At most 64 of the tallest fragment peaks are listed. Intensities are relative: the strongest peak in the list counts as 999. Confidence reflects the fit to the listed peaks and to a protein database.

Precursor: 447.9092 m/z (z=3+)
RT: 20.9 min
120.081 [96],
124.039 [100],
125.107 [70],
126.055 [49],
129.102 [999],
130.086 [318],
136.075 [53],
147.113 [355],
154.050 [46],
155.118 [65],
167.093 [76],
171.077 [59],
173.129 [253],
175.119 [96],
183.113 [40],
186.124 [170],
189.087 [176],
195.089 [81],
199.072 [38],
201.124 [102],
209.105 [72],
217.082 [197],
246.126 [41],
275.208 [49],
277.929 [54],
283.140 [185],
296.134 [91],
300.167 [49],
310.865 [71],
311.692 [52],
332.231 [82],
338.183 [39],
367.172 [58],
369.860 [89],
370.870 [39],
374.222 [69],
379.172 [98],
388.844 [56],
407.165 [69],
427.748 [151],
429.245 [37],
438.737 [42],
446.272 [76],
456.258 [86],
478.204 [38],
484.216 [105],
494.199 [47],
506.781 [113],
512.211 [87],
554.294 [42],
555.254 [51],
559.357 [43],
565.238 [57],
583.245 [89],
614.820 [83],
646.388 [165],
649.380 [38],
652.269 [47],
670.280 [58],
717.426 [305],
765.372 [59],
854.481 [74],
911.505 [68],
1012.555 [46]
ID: LSETGHASINGKK
Probability correct: 99%
Modified residues: none; Calculated monoisotopic mass: 1340.7048 Da; Bond coverage: 12 of 12; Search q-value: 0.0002; From protein: Lipoprotein (TDE_0324, Q73QW9); Location: 33-45; Protein's organism: Treponema denticola; Measured neutral mass: 1340.706 Da
Fragment matches: 147.113 = y1; 275.208 = y2; 332.231 = y3; 446.272 = y4; 559.357 = y5; 646.388 = y6; 717.426 = y7; 854.481 = y8; 427.748 = y8^2+; 911.505 = y9; 456.258 = y9^2+; 1012.555 = y10; 506.781 = y10^2+; 614.820 = y12^2+; 201.124 = b2; 129.102 = y1-H2O; 130.086 = y1-NH3; 429.245 = y4-NH3; 183.113 = b2-H2O; 173.129 = a2; 296.134 = int TGH; 300.167 = int NGK; 367.172 = int TGHA

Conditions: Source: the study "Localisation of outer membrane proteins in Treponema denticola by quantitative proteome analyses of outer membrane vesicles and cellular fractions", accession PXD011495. Sample origin: Treponema denticola ATCC 35405. Experimental condition: strain: ATCC 35405. Digestion protease: trypsin. Source instrument: Q Exactive.